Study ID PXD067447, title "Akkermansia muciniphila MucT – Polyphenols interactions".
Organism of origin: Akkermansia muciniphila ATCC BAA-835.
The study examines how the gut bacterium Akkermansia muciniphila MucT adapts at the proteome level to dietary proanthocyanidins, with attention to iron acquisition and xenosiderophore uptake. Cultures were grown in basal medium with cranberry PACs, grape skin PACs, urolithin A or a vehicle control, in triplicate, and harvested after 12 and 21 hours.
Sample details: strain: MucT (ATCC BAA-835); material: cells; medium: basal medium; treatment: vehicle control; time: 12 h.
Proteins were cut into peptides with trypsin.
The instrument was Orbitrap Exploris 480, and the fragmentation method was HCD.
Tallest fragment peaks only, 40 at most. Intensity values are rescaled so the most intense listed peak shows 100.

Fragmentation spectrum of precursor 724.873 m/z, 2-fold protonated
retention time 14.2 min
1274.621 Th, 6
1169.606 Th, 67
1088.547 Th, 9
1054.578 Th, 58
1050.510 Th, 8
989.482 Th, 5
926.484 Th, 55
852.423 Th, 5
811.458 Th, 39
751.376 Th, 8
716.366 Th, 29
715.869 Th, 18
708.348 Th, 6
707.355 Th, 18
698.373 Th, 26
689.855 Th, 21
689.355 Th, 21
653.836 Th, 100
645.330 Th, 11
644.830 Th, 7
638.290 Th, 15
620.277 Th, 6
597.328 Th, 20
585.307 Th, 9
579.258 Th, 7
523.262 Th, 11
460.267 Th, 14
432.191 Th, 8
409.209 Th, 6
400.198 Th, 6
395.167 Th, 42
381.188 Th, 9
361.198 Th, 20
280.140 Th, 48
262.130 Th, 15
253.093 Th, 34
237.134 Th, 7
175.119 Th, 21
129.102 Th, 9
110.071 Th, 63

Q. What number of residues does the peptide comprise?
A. Length: 12 residues.

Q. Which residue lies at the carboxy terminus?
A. Arginine, symbol R.

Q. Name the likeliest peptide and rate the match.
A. AAHDKDLTHVWR
Reliability: confident

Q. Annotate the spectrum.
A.
653.836 y(10)++
1169.606 y(9)
110.071 imm H
1054.578 y(8)
926.484 y(7)
280.140 b(3)
395.167 b(4)
811.458 y(6)
253.093 HD internal
716.366 p-NH3++
698.373 y(5)
689.855 y(11)++ iso1
175.119 y(1)
689.355 y(11)++
361.198 y(2)
597.328 y(4)
715.869 p-H2O++
638.290 b(6)
262.130 b(3)-H2O
460.267 y(3)
523.262 b(5)
645.330 y(10)-H2O++ iso1
381.188 HDK internal
1088.547 b(10)
585.307 y(9)++
751.376 b(7)
237.134 HV internal
644.830 y(10)-H2O++
620.277 b(6)-H2O
1274.621 b(11)
989.482 b(9)
852.423 b(8)

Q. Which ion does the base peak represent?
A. The identity of the m/z 653.836 peak is y(10)++: the last 10 residues (HDKDLTHVWR), charge 2+.